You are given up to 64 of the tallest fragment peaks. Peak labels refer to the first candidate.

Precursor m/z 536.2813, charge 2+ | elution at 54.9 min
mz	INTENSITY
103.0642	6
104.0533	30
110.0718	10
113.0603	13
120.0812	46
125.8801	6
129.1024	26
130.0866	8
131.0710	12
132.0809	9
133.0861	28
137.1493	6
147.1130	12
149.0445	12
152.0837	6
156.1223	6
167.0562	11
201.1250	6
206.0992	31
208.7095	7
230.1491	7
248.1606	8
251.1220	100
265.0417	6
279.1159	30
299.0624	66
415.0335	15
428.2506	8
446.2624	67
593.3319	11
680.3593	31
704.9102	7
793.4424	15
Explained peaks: 147.1130 = y1 +K, 248.1606 = y2 +T, 446.2624 = y4 +PT, 593.3319 = y5 +F, 680.3593 = y6 +S, 793.4424 = y7 +L, 279.1159 = b2 +MF, 129.1024 = y1-H2O, 130.0866 = y1-NH3, 230.1491 = y2-H2O, 428.2506 = y4-H2O, 251.1220 = a2, 201.1250 = int. LS, 104.0533 = imm. M, 120.0812 = imm. F
Peptide: MFLSFPTTK, firm, 99%
Modified residues: none; Molecular formula: C51H78N10O13S; Monoisotopic mass: 1070.5471 Da; Precursor mass error: +0.9 ppm; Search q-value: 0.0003; Observed mass: 1070.548 Da

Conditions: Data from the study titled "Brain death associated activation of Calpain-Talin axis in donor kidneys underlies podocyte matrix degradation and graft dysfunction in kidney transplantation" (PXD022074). Species: Homo sapiens. Conditions of this sample: run type: fraction series; material: kidney cortex biopsy, pooled; fraction: gel slice 23. Enzyme used for proteolysis: trypsin. Mass spectrometer used: Q Exactive HF.